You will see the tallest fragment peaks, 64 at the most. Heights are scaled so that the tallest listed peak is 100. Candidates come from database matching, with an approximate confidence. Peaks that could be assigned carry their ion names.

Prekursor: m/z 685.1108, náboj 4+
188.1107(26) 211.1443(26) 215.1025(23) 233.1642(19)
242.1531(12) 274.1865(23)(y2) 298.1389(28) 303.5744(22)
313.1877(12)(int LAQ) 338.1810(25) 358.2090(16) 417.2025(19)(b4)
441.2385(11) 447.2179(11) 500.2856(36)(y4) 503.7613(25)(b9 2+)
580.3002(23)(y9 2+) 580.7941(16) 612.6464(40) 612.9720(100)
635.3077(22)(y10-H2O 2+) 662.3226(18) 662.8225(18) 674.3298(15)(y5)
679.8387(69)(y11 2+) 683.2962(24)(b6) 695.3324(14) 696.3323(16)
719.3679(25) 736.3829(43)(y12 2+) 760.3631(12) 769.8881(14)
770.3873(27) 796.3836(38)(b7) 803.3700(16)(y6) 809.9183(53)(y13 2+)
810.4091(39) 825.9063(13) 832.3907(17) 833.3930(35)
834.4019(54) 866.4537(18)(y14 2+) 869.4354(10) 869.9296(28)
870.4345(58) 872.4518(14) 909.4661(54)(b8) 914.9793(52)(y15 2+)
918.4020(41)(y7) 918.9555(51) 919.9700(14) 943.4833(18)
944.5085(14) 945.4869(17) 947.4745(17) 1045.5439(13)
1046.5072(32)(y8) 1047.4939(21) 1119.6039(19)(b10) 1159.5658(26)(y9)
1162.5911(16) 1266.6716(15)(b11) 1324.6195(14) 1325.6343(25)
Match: DSTIEHLLPLFLAQLKDEC(pam)PEVR
How sure: very high, 99%
Share of listed intensity explained: 40%; Bonds covered: 15 of 22; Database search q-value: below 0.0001; Taxon: Bos taurus; Measured neutral mass: 2736.414 Da; Stretches of unproven order: D1-I4, E5-H6, A13-Q14, P20-E21, V22-R23

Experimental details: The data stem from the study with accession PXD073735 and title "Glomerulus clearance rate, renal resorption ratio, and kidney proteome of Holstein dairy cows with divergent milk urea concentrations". The analysed material came from Bos taurus. The sample: strain: German Holstein; material: kidney cortex and medulla; medium: total mixed ration, 15% crude protein. The digesting enzyme was trypsin. Measurements were performed with Q Exactive HF as the instrument.